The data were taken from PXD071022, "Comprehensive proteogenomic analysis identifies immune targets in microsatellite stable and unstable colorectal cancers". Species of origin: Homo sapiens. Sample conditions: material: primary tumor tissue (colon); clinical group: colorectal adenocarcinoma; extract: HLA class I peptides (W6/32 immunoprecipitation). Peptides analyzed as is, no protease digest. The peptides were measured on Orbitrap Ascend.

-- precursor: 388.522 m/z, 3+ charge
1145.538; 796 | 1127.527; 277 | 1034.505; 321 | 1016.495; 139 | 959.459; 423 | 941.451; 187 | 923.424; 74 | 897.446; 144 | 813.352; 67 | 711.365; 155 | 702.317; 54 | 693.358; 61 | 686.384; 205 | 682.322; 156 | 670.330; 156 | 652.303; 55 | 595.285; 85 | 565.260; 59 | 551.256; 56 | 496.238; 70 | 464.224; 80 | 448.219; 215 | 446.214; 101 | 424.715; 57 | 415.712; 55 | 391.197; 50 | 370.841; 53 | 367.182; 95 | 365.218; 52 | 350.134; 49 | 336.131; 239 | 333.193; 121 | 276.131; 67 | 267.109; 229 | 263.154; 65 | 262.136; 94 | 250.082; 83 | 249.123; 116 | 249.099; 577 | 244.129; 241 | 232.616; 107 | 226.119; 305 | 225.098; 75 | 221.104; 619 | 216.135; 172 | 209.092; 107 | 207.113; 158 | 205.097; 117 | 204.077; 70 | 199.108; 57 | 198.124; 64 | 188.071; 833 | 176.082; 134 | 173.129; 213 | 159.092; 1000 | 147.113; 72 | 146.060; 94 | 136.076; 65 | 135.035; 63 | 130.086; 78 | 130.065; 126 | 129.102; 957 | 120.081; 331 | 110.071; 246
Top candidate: EHSKSFDKW, secure
Chemical formula: C53H74N14O16 | Backbone bonds with an ion: 7 of 8 | Species: Homo sapiens | Measured neutral mass: 1162.544 Da
Interpreted peaks: 110.071: imm. H, 120.081: imm. F, 159.092: imm. W, 198.124: int(SK-H2O), 205.097: y1, 216.135: int(SK), 225.098: int(HS), 232.616: b4-H2O++, 244.129: int(DK), 249.099: b2-H2O, 267.109: b2, 276.131: b5-H2O++, 333.193: y2, 336.131: b3-H2O, 350.134: int(SFD), 391.197: int(FDK), 448.219: y3, 464.224: b4-H2O, 551.256: b5-H2O, 595.285: y4, 682.322: y5, 813.352: b7-H2O, 897.446: y7, 941.451: b8-H2O, 959.459: b8, 1016.495: y8-H2O, 1034.505: y8